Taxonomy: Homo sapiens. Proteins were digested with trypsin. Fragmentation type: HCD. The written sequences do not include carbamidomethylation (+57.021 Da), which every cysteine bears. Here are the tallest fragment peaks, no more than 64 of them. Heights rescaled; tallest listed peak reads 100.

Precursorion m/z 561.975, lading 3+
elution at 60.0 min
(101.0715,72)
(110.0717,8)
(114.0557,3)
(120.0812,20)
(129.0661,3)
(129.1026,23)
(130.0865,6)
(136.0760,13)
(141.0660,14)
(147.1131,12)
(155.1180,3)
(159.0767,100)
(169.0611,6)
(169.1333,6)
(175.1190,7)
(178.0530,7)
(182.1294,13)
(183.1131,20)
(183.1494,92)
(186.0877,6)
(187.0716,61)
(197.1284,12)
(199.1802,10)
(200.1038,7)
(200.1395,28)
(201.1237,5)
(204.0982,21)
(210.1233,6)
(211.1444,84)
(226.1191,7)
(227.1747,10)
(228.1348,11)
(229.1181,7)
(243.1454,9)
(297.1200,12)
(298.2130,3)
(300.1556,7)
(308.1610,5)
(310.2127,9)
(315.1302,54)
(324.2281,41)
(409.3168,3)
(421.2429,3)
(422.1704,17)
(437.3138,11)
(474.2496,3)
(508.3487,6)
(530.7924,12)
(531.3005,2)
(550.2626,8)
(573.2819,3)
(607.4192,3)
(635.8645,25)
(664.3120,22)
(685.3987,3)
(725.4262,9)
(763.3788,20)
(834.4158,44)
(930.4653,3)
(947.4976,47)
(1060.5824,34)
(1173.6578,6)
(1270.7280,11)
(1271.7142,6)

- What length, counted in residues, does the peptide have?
  15 amino acid residues.

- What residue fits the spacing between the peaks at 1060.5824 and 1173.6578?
  The match is leucine or isoleucine (L/I): gap 113.0754, residue mass 113.0841.

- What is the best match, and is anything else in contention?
  DAQVPIILAVNKCDK, confident

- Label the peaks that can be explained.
  147.1131 (y1); 422.1704 (y3); 550.2626 (y4); 664.3120 (y5); 763.3788 (y6); 834.4158 (y7); 947.4976 (y8); 474.2496 (y8++); 1060.5824 (y9); 530.7924 (y9++); 1173.6578 (y10); 1270.7280 (y11); 635.8645 (y11++); 685.3987 (y12++); 187.0716 (b2); 315.1302 (b3); 129.1026 (y1-H2O); 130.0865 (y1-NH3); 930.4653 (y8-NH3); 169.0611 (b2-H2O); 297.1200 (b3-H2O); 159.0767 (a2); 169.1333 (internal-VP-CO); 183.1494 (internal-PI-CO); 197.1284 (internal-VP); 199.1802 (internal-II-CO); 200.1038 (internal-AQ); 200.1395 (internal-QV-CO); 211.1444 (internal-PI); 227.1747 (internal-II); 228.1348 (internal-QV); 243.1454 (internal-NK); 298.2130 (internal-ILA); 310.2127 (internal-VPI); 324.2281 (internal-PII); 437.3138 (internal-PIIL); 508.3487 (internal-PIILA); 607.4192 (internal-PIILAV); 101.0715 (imm(Q))

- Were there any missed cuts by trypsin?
  1, namely after K12.